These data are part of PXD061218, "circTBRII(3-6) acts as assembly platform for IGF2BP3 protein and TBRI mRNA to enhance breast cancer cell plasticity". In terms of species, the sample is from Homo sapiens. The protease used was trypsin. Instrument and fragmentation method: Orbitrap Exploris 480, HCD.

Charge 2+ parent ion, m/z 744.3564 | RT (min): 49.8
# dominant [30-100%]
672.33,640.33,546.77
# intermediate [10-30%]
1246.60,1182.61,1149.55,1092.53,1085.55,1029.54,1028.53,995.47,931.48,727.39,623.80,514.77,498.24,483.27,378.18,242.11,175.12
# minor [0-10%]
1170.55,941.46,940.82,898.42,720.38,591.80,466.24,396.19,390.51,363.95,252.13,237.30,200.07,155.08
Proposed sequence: SGPPGPPGGPGM[Oxidation]PPGGR, probability 99%
Modifications: oxidation on M12
Elemental formula: C63H98N20O20S
Theoretical neutral mass: 1486.6987 Da
Source protein: Far upstream element-binding protein 2 (KHSRP, Q92945)
Taxon: Homo sapiens
Neutral mass: 1486.698 Da
Peaks accounted for: 175.12 = y1; 483.27 = y5; 898.42 = y10; 995.47 = y11; 498.24 = y11++; 1092.53 = y12; 546.77 = y12++; 1149.55 = y13; 1246.60 = y14; 623.80 = y14++; 672.33 = y15++; 242.11 = b3; 396.19 = b5; 466.24 = y5-NH3; 720.38 = y8-CH4SO; 931.48 = y11-CH4SO; 1028.53 = y12-CH4SO; 514.77 = y12-CH4SO++; 1085.55 = y13-CH4SO; 1182.61 = y14-CH4SO; 591.80 = y14-CH4SO++; 640.33 = y15-CH4SO++; 378.18 = b5-H2O; 155.08 = GP internal; 252.13 = GPP internal; 1029.54 = y12-CH4SO 13C